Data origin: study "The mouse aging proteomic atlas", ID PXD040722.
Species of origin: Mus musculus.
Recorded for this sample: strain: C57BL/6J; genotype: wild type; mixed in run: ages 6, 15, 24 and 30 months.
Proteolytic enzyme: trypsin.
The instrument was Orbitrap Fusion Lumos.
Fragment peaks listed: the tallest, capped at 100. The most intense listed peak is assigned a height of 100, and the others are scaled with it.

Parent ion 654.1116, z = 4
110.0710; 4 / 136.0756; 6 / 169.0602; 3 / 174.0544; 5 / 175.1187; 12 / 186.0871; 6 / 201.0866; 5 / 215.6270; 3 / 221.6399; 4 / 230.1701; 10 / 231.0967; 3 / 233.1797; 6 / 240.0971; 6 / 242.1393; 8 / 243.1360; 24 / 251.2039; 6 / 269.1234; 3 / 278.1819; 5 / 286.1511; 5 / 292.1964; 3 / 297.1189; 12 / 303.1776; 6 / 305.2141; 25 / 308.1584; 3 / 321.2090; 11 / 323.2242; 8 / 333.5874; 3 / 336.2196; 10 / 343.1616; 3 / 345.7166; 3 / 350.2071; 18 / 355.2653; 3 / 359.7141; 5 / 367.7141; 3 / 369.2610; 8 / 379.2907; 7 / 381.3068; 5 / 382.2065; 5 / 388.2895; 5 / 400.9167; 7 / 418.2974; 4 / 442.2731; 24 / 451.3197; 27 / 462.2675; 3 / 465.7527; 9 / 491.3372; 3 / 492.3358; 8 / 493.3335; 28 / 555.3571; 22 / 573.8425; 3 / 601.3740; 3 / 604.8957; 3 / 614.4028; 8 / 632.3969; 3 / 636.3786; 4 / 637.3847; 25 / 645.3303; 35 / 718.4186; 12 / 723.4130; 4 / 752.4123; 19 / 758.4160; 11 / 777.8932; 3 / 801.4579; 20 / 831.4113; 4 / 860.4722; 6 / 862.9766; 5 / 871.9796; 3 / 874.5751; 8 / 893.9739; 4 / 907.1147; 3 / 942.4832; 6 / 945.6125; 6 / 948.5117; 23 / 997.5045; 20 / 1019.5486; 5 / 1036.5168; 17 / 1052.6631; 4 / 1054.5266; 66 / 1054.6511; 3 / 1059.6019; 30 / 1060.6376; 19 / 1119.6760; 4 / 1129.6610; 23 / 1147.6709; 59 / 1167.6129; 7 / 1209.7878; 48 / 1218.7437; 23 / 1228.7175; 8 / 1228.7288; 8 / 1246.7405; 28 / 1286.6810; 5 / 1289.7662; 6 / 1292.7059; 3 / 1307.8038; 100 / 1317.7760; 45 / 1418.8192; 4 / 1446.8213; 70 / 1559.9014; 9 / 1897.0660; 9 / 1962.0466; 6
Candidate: [TMTpro]-K[TMTpro]HADSVAELGE[Dehydrated]QIDNLQR
Estimated confidence: 85%
Modified residues: a TMTpro tag on the N-terminus, a TMTpro tag on K1 and dehydration on E11 | Formula: C100[13C]14H187N29[15N]4O36 | Calculated monoisotopic mass: 2612.4168 Da | Precursor error: +0.2 ppm | Explained intensity: 43% | Backbone bonds with an ion: 14 of 17 | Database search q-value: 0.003 | Measured neutral mass: 2612.417 Da | Order taken from the database: E11-Q12, D14-L16
Peak labels: b8 1446.8213, y9 1054.5266, b5 1147.6709, b7 1317.7760, y5 645.3303, b6 1246.7405, whole tag 305.2141, b5-H2O 1129.6610, a6 1218.7437, y8 997.5045, b4 1060.6376, y9-H2O 1036.5168, internal GE[Dehydrated]Q 297.1189, y1 175.1187, y6 758.4160, b9 1559.9014, b1²⁺ 369.2610, b2 874.5751, b6-H2O 1228.7288, y10 1167.6129, y2 303.1776, b3 945.6125, y2-NH3 286.1511, a5 1119.6760, H immonium 110.0710, a8 1418.8192, b2³⁺ 292.1964, internal IDN 343.1616